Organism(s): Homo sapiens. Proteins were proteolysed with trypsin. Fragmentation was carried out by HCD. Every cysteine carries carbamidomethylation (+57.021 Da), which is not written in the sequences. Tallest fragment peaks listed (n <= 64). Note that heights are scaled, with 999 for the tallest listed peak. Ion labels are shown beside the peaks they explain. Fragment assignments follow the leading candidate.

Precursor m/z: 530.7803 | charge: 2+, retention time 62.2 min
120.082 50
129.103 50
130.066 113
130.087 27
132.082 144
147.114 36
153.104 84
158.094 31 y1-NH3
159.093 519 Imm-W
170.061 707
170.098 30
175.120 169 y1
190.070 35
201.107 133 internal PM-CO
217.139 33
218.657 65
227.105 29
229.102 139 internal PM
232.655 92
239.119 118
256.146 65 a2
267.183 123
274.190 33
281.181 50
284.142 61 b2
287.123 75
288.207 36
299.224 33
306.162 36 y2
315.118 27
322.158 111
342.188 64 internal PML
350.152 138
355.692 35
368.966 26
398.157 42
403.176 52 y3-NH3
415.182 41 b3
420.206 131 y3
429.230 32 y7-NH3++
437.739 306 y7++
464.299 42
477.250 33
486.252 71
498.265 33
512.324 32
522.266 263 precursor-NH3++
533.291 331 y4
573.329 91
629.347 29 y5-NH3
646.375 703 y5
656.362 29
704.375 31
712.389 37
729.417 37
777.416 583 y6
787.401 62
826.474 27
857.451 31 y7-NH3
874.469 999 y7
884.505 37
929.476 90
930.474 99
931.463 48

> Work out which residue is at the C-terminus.
R (arginine).

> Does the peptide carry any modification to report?
No modification to report.

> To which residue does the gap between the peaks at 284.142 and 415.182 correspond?
Delta = 131.040; match: methionine (M) (residue mass 131.040).

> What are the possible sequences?
1. WPMLLNMR, very strong, 99%

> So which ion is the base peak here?
The peak at m/z 874.469 is assigned to y7, which represents the last 7 residues (PMLLNMR), charge 1+.

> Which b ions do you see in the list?
b2 and b3.

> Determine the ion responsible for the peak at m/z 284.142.
At m/z 284.142 the ion is b2, which denotes the first 2 residues (WP), charge 1+.

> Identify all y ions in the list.
y1, y2, y3, y4, y5, y6 and y7.